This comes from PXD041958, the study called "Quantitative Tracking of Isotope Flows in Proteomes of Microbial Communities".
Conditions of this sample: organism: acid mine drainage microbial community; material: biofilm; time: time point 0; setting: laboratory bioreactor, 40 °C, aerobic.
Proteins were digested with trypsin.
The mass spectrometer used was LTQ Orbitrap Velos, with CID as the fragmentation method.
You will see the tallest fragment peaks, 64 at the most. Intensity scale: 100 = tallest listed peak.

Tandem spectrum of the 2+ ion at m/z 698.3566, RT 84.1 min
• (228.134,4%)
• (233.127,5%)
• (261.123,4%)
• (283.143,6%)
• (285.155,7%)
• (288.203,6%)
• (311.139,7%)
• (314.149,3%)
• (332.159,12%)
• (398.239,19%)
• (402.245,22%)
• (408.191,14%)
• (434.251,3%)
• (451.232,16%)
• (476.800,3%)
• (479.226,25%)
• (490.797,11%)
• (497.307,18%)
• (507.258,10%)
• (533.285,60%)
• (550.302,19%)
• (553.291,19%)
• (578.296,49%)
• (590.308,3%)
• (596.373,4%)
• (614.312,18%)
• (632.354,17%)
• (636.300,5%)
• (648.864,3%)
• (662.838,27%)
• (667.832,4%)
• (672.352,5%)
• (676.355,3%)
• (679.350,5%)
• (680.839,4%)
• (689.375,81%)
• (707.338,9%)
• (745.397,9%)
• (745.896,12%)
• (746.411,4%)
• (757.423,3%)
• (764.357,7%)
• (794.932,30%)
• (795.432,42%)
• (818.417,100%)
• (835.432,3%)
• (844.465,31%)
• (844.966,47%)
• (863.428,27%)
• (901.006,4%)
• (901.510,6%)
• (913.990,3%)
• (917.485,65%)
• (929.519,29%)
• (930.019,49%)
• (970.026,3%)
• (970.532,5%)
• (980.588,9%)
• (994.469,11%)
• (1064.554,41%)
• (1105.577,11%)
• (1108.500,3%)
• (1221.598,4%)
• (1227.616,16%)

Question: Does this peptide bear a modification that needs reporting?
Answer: Negative.

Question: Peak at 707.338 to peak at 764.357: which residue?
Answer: The match is glycine (G): gap 57.019, residue mass 57.021.

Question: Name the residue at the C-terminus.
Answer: R, arginine.

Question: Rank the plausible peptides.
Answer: APYFVEGVMNLR
Posterior probability: 99%
Runners-up: none

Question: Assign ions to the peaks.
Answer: {"internal NL": 228.13, "internal PY-CO": 233.13, "internal PY": 261.12, "internal YF-CO": 283.14, "y2": 288.20, "internal YF": 311.14, "b3-H2O": 314.15, "b3": 332.16, "y3": 402.25, "internal PYF": 408.19, "a4": 451.23, "b4": 479.23, "internal PYFV": 507.26, "y4": 533.29, "a5": 550.30, "b5": 578.30, "y10++": 614.31, "y5": 632.35, "internal PYFVE": 636.30, "y11++": 662.84, "y6-NH3": 672.35, "y6": 689.38, "b6": 707.34, "b7": 764.36, "y7": 818.42, "a8": 835.43, "b8": 863.43, "y8": 917.49, "b9": 994.47, "y9": 1064.55, "b11": 1221.60, "y10": 1227.62}

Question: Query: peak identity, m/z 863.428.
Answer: Ion: b8. m/z: 863.428. Corresponds to the first 8 residues (APYFVEGV), charge 1+.

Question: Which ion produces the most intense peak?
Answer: mz=818.417; ion=y7; description=the last 7 residues (EGVMNLR), charge 1+